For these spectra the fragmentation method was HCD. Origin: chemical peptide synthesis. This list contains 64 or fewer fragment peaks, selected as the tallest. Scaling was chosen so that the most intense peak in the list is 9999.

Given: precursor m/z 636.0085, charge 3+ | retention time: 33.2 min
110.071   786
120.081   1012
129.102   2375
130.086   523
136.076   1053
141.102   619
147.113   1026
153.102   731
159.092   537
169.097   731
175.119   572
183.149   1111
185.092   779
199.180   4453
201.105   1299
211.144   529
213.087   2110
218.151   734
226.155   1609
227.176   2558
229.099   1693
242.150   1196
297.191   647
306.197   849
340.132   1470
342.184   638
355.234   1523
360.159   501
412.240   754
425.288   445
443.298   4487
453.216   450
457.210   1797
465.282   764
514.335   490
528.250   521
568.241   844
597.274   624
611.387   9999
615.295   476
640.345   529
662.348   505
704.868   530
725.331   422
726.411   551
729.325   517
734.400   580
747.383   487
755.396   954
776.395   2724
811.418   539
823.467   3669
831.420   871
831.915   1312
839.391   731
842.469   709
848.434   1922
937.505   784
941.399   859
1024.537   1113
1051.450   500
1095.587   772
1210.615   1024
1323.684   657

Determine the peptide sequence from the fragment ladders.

Taking the precursor at m/z 636.0085 with its charge of 3+, we get a neutral mass of 1905.004 Da.

y series, reading in from the C-terminus, initial value water plus a proton (19.018):
y1 147.113: +128.095 = K
y2 218.151: +71.038 = A
y4 443.298: +225.147 = perhaps K + P (order unknown)
y5 514.335: +71.037 = A
y6 611.387: +97.052 = P
y7 726.411: +115.024 = D
y8 823.467: +97.056 = P
y9 937.505: +114.038 = N
y10 1024.537: +87.032 = S
y11 1095.587: +71.050 = A
y12 1210.615: +115.028 = D
y13 1323.684: +113.069 = L/I
Beyond the last y ion, up to the whole peptide (MH+): 582.33 = unidentified residues

b ladder, read from the N-terminal end, beginning with a proton (1.007):
b2 227.176: +226.169 = perhaps L/I + L/I
b3 355.234: +128.058 = Q

Joining the ladders at b 355.234 and y 1323.684: 228.10 = perhaps D + L/I, or E + V, or M + P, or N + N (order unknown)

From these steps alone: <226.169>Q<228.10>LDASNPDPA<225.147>AK. Each L may be isoleucine.

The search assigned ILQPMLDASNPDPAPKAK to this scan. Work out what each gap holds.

226.169: IL, 226.168 by calculation
228.10: PM, 228.093 by calculation
225.147: PK, 225.148 by calculation
Its calculated mass is 1905.003 Da, and the precursor gives 1905.004.

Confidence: 99%
What each peak is: 147.113 y1; 218.151 y2; 443.298 y4; 514.335 y5; 611.387 y6; 306.197 y6(2+); 726.411 y7; 823.467 y8; 412.240 y8(2+); 937.505 y9; 1024.537 y10; 1095.587 y11; 1210.615 y12; 1323.684 y13; 662.348 y13(2+); 776.395 y15(2+); 227.176 b2; 355.234 b3; 129.102 y1-H2O; 130.086 y1-NH3; 425.288 y4-H2O; 831.420 y16-H2O(2+); 831.915 y16-NH3(2+); 199.180 a2; 141.102 internal PA-CO; 169.097 internal PA; 185.092 internal PD-CO; 201.105 internal PM-CO; 213.087 internal PD; 226.155 internal PK; 229.099 internal PM; 242.150 internal LQ; 297.191 internal APK; 342.184 internal PML; 360.159 internal MLD; 457.210 internal PMLD; 465.282 internal PAPKA; 528.250 internal PMLDA